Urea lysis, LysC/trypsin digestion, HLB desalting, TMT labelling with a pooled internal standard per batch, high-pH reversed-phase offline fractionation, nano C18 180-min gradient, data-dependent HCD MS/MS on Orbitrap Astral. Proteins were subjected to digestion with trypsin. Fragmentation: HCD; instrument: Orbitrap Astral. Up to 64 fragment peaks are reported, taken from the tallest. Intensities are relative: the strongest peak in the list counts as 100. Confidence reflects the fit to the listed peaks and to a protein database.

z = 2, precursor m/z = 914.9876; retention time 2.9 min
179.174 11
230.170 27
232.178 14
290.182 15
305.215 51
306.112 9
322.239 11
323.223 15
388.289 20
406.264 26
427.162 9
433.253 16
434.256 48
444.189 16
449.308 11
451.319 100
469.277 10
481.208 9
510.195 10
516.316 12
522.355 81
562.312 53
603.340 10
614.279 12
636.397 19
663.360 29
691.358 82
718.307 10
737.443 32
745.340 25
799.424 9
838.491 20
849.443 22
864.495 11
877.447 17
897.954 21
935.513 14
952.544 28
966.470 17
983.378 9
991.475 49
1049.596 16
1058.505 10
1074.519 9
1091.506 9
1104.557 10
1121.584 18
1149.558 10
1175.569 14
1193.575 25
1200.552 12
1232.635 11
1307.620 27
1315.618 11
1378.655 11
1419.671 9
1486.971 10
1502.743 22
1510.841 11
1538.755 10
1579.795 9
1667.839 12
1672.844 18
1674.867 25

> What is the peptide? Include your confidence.
(+304.21)-EQEWNTTNAK(+304.21) (confidence 99%)

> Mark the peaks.
305.215 → tag ion
406.264 → a1
434.256 → b1
444.189 → internal QEW
451.319 → y1
522.355 → y2
562.312 → b2
636.397 → y3
663.360 → a3
691.358 → b3
737.443 → y4
838.491 → y5
849.443 → a4
877.447 → b4
935.513 → y6-NH3
952.544 → y6
991.475 → b5
1074.519 → b6-H2O
1121.584 → y7-NH3
1175.569 → b7-H2O
1193.575 → b7
1307.620 → b8
1378.655 → b9